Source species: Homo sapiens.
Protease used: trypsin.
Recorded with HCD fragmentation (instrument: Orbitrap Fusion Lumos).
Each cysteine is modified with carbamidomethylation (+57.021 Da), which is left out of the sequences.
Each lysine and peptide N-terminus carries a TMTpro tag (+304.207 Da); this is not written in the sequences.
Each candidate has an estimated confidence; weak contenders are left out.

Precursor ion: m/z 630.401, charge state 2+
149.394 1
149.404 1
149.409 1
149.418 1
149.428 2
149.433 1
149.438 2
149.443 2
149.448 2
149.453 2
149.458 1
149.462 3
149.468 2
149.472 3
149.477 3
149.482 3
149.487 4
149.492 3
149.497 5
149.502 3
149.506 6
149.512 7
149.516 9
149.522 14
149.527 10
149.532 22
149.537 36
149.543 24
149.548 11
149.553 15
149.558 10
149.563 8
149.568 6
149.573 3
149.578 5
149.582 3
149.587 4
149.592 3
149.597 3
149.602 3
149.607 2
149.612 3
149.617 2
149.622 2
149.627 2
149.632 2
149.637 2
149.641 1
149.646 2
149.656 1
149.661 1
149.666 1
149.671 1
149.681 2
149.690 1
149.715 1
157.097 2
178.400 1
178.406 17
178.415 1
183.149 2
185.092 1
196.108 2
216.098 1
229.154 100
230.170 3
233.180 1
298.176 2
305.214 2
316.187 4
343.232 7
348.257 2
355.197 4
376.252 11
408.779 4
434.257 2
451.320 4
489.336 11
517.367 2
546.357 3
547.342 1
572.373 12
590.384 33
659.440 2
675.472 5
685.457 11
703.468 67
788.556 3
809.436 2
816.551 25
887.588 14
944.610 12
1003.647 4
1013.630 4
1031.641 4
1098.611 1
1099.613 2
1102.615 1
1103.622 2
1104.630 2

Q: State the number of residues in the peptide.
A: 10 residues in total.

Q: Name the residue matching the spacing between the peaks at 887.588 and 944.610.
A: With a residue mass of 57.021, glycine (G) matches the gap of 57.022.

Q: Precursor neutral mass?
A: With 1.00728 as the proton mass, (m/z − 1.00728) × 2 = 1258.787 Da.

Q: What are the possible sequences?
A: ALTLIAGSPL, very strong, 99%

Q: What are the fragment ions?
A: y2 = 229.154 | y3 = 316.187 | b1 = 376.252 | b2 = 489.336 | b3 = 590.384 | b4 = 703.468 | b5 = 816.551 | b6 = 887.588 | b7 = 944.610 | b8 = 1031.641 | y3-H2O = 298.176 | y4-H2O = 355.197 | b3-H2O = 572.373 | b4-H2O = 685.457 | b8-H2O = 1013.630 | a1 = 348.257 | a4 = 675.472 | a5 = 788.556 | a8 = 1003.647 | int(SP-CO) = 157.097 | int(SP) = 185.092 | int(AGS) = 216.098 | intact tag = 305.214

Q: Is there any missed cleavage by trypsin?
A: None present.

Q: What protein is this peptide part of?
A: Cullin-associated NEDD8-dissociated protein 1 (CAND1, Q86VP6), residues 631 to 640.

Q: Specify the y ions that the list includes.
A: y2 and y3.